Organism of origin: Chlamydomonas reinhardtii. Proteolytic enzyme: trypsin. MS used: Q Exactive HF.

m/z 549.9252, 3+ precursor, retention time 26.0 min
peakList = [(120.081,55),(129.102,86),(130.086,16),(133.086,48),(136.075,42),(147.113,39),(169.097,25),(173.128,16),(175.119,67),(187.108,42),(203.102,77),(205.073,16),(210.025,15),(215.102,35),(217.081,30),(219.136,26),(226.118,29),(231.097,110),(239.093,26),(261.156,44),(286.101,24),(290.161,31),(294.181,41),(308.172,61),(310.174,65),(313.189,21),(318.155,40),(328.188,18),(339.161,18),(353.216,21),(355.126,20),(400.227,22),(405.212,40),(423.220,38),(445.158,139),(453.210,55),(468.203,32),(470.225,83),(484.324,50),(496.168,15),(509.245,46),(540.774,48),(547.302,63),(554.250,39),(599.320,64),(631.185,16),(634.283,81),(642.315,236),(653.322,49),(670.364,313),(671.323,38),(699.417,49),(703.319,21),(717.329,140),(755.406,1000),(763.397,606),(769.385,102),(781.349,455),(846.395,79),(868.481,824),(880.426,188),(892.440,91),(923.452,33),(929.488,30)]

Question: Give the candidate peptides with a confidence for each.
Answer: VDTSLDHVFGDNSNK
Confidence in the match: secure, 99%

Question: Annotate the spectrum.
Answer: {"147.11": "y1", "261.16": "y2", "634.28": "y6", "781.35": "y7", "880.43": "y8", "509.25": "y9^2", "717.33": "y13^2", "215.10": "b2", "129.10": "y1-H2O", "130.09": "y1-NH3", "187.11": "a2", "120.08": "immonium F"}

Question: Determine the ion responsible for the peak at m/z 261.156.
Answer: m/z 261.156: y2, the last 2 residues (NK), charge 1+.

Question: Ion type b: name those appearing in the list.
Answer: b2.

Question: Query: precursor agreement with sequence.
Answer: The computed m/z is 549.9252; the error is therefore +0.1 ppm.